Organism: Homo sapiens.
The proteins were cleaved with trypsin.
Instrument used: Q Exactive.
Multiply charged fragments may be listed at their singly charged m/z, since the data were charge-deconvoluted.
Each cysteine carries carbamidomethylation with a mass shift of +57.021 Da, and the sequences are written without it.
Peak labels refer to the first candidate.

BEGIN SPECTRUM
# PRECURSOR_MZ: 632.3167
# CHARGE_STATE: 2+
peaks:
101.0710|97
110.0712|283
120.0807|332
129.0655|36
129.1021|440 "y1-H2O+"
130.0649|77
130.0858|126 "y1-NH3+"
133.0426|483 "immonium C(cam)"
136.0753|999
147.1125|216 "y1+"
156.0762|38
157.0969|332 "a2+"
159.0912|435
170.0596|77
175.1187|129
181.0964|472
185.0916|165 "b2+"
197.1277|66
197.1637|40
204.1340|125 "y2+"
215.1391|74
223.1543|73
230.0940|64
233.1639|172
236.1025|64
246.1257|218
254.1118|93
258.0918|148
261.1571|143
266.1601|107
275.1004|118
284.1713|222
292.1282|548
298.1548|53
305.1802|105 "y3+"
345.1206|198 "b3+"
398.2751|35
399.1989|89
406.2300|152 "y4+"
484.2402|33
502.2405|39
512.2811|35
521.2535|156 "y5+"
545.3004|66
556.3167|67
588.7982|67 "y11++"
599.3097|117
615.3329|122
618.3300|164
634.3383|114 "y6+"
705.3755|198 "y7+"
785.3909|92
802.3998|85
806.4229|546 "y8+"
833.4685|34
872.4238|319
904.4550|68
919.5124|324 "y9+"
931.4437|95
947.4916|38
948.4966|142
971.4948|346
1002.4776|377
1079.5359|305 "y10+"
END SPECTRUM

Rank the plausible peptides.
#1 SPCLTALDTTGK [confident]

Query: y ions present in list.
y1, y2, y3, y4, y5, y6, y7, y8, y9, y10 and y11.